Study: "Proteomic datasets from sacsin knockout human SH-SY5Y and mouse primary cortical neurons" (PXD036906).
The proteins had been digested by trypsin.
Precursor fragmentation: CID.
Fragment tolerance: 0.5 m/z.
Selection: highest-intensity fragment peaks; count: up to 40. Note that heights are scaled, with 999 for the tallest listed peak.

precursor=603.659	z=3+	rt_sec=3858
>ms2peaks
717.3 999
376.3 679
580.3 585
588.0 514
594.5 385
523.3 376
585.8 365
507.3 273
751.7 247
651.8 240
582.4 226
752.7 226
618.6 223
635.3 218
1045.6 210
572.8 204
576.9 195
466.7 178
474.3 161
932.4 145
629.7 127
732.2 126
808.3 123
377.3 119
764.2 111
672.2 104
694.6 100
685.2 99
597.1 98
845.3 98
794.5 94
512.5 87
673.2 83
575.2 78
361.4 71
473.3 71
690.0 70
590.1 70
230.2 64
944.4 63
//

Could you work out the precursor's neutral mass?
1807.955 Da, which is the difference m/z − 1.00728 multiplied by 3.

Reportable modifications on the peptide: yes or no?
Yes. On the peptide: a TMT 6/10/11-plex tag on the N-terminus and a TMT 6/10/11-plex tag on K12.

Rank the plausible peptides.
(+229.16)-QDGSPFAIEQMK(+229.16)
ID confidence: very strong, 99%

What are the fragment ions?
376.3 y1 | 377.3 y1 isotope | 466.7 b7(2+) | 473.3 b2 | 507.3 y2 | 523.3 b8(2+) | 588.0 b9(2+) | 597.1 y8(2+) | 635.3 y3 | 651.8 b10(2+) | 717.3 b11(2+) | 932.4 b7 | 1045.6 b8

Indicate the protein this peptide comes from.
3-hydroxyisobutyryl-CoA hydrolase, mitochondrial (Hibch, Q8QZS1), residues 285 to 296.

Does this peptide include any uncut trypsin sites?
No site was missed.

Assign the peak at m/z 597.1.
That's y8(2+) at m/z 597.1, in other words the last 8 residues (PFAIEQMK), charge 2+.

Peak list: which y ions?
y1, y2, y3 and y8.